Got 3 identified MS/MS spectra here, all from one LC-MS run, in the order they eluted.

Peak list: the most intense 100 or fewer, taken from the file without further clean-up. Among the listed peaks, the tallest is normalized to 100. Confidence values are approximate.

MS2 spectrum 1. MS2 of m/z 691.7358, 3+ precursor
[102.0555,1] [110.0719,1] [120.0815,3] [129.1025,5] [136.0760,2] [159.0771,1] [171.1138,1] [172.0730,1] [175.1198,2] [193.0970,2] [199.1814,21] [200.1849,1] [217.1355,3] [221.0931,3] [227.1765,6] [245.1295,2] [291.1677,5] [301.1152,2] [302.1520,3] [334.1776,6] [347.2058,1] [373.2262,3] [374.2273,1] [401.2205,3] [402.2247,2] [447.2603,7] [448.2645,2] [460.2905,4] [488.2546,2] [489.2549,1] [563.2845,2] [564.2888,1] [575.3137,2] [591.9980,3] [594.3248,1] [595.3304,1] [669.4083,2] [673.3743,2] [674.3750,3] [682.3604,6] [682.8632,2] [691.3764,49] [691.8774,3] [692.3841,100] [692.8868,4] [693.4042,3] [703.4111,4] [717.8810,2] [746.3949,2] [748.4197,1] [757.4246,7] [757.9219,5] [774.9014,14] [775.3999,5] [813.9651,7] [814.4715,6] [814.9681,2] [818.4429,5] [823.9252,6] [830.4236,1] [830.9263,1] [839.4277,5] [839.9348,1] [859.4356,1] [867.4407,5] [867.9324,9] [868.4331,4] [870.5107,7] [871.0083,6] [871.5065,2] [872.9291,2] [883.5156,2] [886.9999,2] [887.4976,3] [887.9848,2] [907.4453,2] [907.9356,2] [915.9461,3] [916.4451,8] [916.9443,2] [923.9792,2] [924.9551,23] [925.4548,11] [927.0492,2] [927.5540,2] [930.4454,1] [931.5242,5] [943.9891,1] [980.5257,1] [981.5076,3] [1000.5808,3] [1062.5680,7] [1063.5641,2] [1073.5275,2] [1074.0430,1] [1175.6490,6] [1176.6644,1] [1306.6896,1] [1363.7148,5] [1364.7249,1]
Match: GYILIEAANKGALDELVRK (0.90)
Assigned peaks: 1000.5808 y9; 757.4246 y14^2; 813.9651 y15^2; 870.5107 y16^2; 927.0492 y17^2; 221.0931 b2; 334.1776 b3; 447.2603 b4; 129.1025 y1-H2O; 748.4197 y14-H2O^2; 193.0970 a2; 102.0555 Imm-E; 136.0760 Imm-Y; 448.2645 b4+i; 757.9219 y14^2+i; 814.4715 y15^2+i; 814.9681 y15^2+2i; 871.0083 y16^2+i; 871.5065 y16^2+2i; 927.5540 y17^2+i
Further peaks fit a co-eluting peptide: LINGEGQGMLMLDKDLATR, charge 3, m/z 692.36; its peaks: 175.1198 y1; 227.1765 b2; 347.2058 y3; 460.2905 y4; 575.3137 y5; 703.4111 y6; 818.4429 y7; 931.5242 y8; 1062.5680 y9; 1175.6490 y10; 1306.6896 y11; 1363.7148 y12

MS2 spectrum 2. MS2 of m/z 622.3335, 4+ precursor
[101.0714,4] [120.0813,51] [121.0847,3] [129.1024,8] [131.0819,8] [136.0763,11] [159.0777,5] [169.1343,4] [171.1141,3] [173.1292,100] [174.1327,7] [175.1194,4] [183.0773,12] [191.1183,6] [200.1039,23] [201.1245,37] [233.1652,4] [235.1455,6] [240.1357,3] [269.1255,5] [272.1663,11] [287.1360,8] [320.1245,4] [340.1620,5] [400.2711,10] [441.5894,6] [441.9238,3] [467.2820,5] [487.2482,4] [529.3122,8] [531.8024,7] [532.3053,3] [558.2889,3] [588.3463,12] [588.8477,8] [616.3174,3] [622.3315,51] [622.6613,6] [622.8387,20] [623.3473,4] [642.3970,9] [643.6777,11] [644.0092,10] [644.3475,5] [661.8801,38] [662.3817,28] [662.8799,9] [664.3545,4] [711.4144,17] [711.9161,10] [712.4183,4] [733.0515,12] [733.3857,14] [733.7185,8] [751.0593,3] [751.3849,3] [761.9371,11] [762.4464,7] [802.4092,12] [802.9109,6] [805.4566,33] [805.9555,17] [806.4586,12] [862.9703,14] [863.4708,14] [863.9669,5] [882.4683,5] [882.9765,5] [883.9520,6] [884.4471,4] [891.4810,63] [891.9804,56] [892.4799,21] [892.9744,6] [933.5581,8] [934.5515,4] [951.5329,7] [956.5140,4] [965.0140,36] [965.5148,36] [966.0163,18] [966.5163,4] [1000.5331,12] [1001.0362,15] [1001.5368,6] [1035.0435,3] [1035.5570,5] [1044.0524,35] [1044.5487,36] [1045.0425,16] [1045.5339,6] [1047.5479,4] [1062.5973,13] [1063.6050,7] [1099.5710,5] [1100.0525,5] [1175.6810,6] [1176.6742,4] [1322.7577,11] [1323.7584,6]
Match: SIAQSAFGDSTVFIEKYLEKPR (0.99)
Assigned peaks: 175.1194 y1; 400.2711 y3; 529.3122 y4; 642.3970 y5; 805.4566 y6; 933.5581 y7; 467.2820 y7^2; 1062.5973 y8; 531.8024 y8^2; 1175.6810 y9; 588.3463 y9^2; 1322.7577 y10; 661.8801 y10^2; 441.5894 y10^3; 711.4144 y11^2; 761.9371 y12^2; 862.9703 y14^2; 891.4810 y15^2; 965.0140 y16^2; 643.6777 y16^3; 1000.5331 y17^2; 1044.0524 y18^2; 201.1245 b2; 487.2482 b5; 558.2889 b6; 882.4683 y15-H2O^2; 1035.0435 y18-H2O^2; 1099.5710 b20-NH3^2; 173.1292 a2; 622.3315 precursor^4; 131.0819 int(SA-CO); 159.0777 int(SA); 200.1039 int(AQ); 269.1255 int(AQS-H2O); 287.1360 int(AQS); 320.1245 int(FGD); 101.0714 Imm-Q; 120.0813 Imm-F; 136.0763 Imm-Y; 121.0847 Imm-F+i; 174.1327 a2+i; 441.9238 y10^3+i; 532.3053 y8^2+i; 588.8477 y9^2+i; 644.0092 y16^3+i; 644.3475 y16^3+2i; 662.3817 y10^2+i; 662.8799 y10^2+2i; 711.9161 y11^2+i; 712.4183 y11^2+2i; 806.4586 y6+i; 863.4708 y14^2+i; 863.9669 y14^2+2i; 882.9765 y15-H2O^2+i; 891.9804 y15^2+i; 892.4799 y15^2+2i; 892.9744 y15^2+3i; 965.5148 y16^2+i; 966.0163 y16^2+2i; 966.5163 y16^2+3i; 1001.0362 y17^2+i; 1001.5368 y17^2+2i; 1044.5487 y18^2+i; 1045.0425 y18^2+2i; 1063.6050 y8+i; 1176.6742 y9+i; 1323.7584 y10+i

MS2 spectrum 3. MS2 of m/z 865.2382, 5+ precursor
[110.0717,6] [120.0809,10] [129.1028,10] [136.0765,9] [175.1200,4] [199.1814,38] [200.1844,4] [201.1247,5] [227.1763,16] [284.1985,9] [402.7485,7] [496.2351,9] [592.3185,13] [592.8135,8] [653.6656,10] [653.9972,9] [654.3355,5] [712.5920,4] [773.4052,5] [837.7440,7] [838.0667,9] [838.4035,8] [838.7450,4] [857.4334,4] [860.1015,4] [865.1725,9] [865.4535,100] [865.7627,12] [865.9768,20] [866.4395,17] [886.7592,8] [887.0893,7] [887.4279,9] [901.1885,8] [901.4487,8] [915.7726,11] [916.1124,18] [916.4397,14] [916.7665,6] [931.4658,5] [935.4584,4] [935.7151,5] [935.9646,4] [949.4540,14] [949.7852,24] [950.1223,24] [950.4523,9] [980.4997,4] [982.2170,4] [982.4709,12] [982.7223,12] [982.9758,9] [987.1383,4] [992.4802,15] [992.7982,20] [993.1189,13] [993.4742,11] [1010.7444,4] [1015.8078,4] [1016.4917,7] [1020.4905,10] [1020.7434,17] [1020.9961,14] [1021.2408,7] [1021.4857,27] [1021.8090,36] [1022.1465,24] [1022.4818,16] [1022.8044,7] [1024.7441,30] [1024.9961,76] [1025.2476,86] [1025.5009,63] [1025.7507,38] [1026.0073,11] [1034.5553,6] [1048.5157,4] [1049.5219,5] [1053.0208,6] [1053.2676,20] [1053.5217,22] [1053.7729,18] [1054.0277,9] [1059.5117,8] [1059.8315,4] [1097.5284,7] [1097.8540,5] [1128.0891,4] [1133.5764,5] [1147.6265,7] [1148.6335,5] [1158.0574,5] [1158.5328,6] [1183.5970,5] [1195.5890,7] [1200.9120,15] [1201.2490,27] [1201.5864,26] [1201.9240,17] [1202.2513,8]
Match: LLGLGMHPTLNLSETSFWNHDEREVFDTYDRVFNLR (0.90)
Assigned peaks: 175.1200 y1; 402.7485 y6^2; 592.3185 y9^2; 653.6656 y15^3; 837.7440 y19^3; 886.7592 y20^3; 915.7726 y21^3; 949.4540 y22^3; 1021.4857 y24^3; 1200.9120 y29^3; 227.1763 b2; 284.1985 b3; 1147.6265 b11; 1097.5284 y17-NH3^2; 199.1814 a2; 110.0717 Imm-H; 120.0809 Imm-F; 136.0765 Imm-Y; 200.1844 a2+i; 653.9972 y15^3+i; 654.3355 y15^3+2i; 887.0893 y20^3+i; 887.4279 y20^3+2i; 916.1124 y21^3+i; 916.4397 y21^3+2i; 916.7665 y21^3+3i; 949.7852 y22^3+i; 950.1223 y22^3+2i; 950.4523 y22^3+3i; 1148.6335 b11+i; 1201.2490 y29^3+i; 1201.5864 y29^3+2i; 1201.9240 y29^3+3i

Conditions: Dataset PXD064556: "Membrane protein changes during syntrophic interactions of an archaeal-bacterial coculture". The study's record names Nitratidesulfovibrio vulgaris str. Hildenborough and Methanococcus maripaludis S2. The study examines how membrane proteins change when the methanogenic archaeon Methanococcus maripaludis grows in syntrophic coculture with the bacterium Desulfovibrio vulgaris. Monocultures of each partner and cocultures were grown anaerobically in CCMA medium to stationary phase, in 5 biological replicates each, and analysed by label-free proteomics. For digestion, trypsin was used. Data were collected with HCD fragmentation on Orbitrap Exploris 480.